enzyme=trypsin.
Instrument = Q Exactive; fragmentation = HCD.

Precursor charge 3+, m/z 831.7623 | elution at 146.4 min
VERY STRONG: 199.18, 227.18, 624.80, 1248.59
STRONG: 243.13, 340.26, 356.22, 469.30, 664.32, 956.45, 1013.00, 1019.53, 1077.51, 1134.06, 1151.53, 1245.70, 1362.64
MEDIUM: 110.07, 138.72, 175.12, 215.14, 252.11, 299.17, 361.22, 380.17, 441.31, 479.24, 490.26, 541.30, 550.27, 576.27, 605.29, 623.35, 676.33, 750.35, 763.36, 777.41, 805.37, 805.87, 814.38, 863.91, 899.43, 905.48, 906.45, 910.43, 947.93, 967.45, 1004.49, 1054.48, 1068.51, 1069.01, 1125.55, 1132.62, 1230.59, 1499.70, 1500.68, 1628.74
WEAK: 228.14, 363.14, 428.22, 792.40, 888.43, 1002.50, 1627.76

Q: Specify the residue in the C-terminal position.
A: The residue is arginine (R).

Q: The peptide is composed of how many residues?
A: It has 23 residues.

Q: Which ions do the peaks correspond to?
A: 110.07 -> imm(H); 175.12 -> y1; 199.18 -> a2; 215.14 -> int(LE-CO); 227.18 -> b2; 228.14 -> int(LN); 243.13 -> int(LE); 252.11 -> int(HN); 299.17 -> int(LNA); 340.26 -> b3; 356.22 -> int(LLE); 361.22 -> y3; 380.17 -> int(QHN); 428.22 -> int(ELNA); 441.31 -> a4; 469.30 -> b4; 479.24 -> int(VQHN); 490.26 -> y4; 576.27 -> y11++; 605.29 -> y5; 623.35 -> b11++; 624.80 -> y12++; 676.33 -> y6; 750.35 -> y14++; 763.36 -> y7; 805.37 -> y15-H2O++; 805.87 -> y15-NH3++; 814.38 -> y15++; 863.91 -> y16++; 899.43 -> y17++; 910.43 -> y8; 947.93 -> y18-NH3++; 956.45 -> y18++; 967.45 -> y9; 1004.49 -> y19-NH3++; 1013.00 -> y19++; 1054.48 -> y10; 1068.51 -> y20-H2O++; 1069.01 -> y20-NH3++; 1077.51 -> y20++; 1125.55 -> y21-NH3++; 1134.06 -> y21++; 1151.53 -> y11; 1230.59 -> y12-H2O; 1245.70 -> b11; 1248.59 -> y12; 1362.64 -> y13; 1499.70 -> y14; 1627.76 -> y15

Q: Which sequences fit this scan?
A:
1) LLLELNAVQHNPPSGFSADEVSR: very high, 99%